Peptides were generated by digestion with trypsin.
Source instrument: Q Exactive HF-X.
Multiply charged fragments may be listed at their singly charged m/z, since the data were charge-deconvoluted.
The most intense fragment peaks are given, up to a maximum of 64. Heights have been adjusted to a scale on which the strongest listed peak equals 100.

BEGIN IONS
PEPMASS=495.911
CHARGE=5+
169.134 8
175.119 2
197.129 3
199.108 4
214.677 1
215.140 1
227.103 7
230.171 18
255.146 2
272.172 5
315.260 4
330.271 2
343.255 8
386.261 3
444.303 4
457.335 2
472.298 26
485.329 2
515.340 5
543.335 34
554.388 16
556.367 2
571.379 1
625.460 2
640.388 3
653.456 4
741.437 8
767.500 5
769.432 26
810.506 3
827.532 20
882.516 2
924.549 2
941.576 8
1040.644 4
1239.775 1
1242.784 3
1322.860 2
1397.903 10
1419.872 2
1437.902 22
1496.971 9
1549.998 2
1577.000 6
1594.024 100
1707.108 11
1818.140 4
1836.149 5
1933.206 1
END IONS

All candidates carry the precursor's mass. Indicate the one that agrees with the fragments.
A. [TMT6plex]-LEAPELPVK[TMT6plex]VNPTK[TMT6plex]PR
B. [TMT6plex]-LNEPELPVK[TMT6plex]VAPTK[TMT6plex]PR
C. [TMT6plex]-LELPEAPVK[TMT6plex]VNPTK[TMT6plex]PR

Candidate A.

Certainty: very high
What each peak is: [(175.119, "y1"), (272.172, "y2"), (827.532, "y5"), (941.576, "y6"), (1040.644, "y7"), (1397.903, "y8"), (1496.971, "y9"), (1594.024, "y10"), (1707.108, "y11"), (1836.149, "y12"), (1933.206, "y13"), (343.255, "b1"), (472.298, "b2"), (543.335, "b3"), (640.388, "b4"), (769.432, "b5"), (882.516, "b6"), (255.146, "y2-NH3"), (810.506, "y5-NH3"), (924.549, "y6-NH3"), (1577.000, "y10-NH3"), (1818.140, "y12-H2O"), (315.260, "a1"), (444.303, "a2"), (515.340, "a3"), (741.437, "a5"), (169.134, "internal-PV-CO"), (197.129, "internal-PV"), (199.108, "internal-PT"), (227.103, "internal-PE"), (457.335, "internal-VK[TMT6plex]"), (554.388, "internal-PVK[TMT6plex]"), (556.367, "internal-PTK[TMT6plex]"), (571.379, "internal-K[TMT6plex]VN"), (653.456, "internal-PVK[TMT6plex]V"), (767.500, "internal-PVK[TMT6plex]VN"), (230.171, "intact tag")]